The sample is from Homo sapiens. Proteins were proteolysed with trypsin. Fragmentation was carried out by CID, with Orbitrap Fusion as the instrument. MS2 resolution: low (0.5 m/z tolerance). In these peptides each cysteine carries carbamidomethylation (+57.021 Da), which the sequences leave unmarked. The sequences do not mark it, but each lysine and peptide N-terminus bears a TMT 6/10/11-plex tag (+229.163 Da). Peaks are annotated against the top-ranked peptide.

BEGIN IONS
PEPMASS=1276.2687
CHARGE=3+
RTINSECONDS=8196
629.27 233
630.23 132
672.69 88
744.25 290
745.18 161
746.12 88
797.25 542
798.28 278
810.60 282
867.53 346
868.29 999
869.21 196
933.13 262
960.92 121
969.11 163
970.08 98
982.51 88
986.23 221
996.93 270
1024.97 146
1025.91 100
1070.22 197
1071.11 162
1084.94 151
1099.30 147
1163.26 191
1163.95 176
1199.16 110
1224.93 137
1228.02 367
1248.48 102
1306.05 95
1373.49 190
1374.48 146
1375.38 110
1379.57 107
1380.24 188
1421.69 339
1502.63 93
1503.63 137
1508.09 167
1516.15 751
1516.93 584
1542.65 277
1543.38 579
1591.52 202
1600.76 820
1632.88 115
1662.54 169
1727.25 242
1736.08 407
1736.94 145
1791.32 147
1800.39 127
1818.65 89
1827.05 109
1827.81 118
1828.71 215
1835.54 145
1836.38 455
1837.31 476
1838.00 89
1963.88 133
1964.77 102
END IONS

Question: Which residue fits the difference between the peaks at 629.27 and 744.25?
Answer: Delta = 114.98; match: aspartate (D) (residue mass 115.03).

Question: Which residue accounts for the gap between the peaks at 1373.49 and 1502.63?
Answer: The two peaks differ by 129.14; this matches glutamate (E), residue mass 129.04.

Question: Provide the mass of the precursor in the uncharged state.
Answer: (m/z − 1.00728) × 3 = 3825.784 Da.

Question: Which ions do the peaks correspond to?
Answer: 629.27 is b4, 744.25 is b5, 745.18 is b5 M+1, 797.25 is y4, 798.28 is y4 M+1, 810.60 is b10++, 868.29 is b11++, 960.92 is b13++, 982.51 is y16++, 986.23 is b7, 996.93 is b14++, 1024.97 is b15++, 1070.22 is y7, 1071.11 is y7 M+1, 1163.26 is b17++, 1228.02 is b18++, 1373.49 is y10, 1374.48 is y10 M+1, 1379.57 is b21++, 1502.63 is y11, 1516.15 is b24++, 1542.65 is y23++, 1818.65 is y14-NH3, 1835.54 is y14

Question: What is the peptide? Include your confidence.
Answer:
* QGVDDIEKFEDEGAGFEESSETGDYEEK (secure)

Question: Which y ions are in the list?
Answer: y4, y7, y10, y11, y14, y16 and y23.